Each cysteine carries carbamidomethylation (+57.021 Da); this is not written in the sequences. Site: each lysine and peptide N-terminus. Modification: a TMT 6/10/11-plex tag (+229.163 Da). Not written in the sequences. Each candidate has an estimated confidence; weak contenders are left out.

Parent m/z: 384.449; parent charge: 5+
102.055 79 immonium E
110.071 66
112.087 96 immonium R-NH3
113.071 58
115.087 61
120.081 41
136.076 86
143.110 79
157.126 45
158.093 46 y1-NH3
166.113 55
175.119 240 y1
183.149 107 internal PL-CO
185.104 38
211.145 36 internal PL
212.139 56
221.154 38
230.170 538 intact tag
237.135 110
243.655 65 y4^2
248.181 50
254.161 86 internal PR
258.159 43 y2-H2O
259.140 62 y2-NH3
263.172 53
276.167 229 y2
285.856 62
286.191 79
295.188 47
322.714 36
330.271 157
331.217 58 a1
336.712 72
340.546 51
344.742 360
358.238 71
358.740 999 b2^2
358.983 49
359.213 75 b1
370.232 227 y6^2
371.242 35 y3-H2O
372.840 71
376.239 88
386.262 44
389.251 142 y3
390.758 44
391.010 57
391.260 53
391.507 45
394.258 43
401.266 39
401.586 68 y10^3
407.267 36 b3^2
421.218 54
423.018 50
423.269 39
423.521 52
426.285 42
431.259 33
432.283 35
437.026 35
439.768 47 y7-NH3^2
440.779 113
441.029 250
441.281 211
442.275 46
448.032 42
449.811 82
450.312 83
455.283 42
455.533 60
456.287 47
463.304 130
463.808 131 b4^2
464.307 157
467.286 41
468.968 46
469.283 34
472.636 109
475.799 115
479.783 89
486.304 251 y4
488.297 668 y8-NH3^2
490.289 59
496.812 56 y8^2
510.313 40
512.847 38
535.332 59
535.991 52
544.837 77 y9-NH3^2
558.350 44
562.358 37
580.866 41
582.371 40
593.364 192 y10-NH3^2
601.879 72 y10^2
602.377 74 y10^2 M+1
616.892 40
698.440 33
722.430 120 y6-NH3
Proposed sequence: EKPLPRPRPLTR
Probability: 0.99
Mods: only the fixed ones | Formula: C81[13C]8H154N24[15N]2O20 | Matched intensity: 51% | Backbone bonds with an ion: 9 of 11 | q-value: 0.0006 | Protein: Ribosome biogenesis regulatory protein homolog (Rrs1, Q9CYH6) | Position in protein: 102-113 | Measured neutral mass: 1917.209 Da | Order not fixed by the main ion series: P5-R6, P7-R8

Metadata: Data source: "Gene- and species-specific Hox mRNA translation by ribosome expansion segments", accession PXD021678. The sample was taken from Mus musculus. The study asks how a stem-loop in the 5' UTR of mouse Hoxa9 mRNA recruits ribosomes through rRNA expansion segment ES9S. RNA-protein complexes were pulled down with 4xS1m-aptamer fusion RNAs (Hoxa9 elements P3 and P4 in C3H/10T1/2 cell lysate; Hoxa9 IRES180 and an unrelated viral IRES in E11.5 embryo lysate) against an aptamer-only control, and quantified by TMT 6plex. Digestion enzyme: trypsin. Spectra were acquired by HCD fragmentation; the instrument was LTQ Orbitrap Elite.